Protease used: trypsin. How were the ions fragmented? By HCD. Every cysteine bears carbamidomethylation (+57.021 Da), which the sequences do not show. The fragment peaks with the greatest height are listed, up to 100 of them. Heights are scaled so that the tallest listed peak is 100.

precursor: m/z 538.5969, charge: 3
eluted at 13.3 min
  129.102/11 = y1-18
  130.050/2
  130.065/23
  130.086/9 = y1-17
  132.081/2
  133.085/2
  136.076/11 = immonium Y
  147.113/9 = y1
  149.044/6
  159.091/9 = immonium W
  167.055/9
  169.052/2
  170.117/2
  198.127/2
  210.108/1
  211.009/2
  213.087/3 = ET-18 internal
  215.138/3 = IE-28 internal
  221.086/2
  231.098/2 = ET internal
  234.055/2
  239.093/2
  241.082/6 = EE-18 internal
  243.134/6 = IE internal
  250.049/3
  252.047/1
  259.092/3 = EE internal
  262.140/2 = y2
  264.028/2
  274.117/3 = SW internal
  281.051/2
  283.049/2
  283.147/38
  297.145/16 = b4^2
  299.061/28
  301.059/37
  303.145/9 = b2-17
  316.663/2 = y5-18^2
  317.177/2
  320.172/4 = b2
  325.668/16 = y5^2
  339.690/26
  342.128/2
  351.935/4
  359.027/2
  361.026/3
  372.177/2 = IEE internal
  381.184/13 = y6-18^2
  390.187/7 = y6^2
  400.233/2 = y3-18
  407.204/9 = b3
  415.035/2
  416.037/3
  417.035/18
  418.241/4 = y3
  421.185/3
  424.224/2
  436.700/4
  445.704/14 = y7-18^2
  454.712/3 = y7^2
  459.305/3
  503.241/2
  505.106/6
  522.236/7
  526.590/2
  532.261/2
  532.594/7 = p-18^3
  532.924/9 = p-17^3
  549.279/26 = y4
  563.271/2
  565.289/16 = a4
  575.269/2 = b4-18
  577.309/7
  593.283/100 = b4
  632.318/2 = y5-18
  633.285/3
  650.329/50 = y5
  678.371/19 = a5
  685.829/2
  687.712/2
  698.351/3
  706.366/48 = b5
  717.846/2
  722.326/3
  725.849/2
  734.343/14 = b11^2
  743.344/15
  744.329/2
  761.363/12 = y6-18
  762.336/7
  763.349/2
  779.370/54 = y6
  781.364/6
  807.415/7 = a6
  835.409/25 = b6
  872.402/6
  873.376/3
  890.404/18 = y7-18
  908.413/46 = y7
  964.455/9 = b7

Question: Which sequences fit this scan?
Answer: YRSWIEETMRDK
ID confidence: almost certain

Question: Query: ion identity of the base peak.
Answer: Peak m/z 593.283 -> b4: the first 4 residues (YRSW), charge 1+.

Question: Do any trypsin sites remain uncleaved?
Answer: The peptide has 2, after R2 and R10.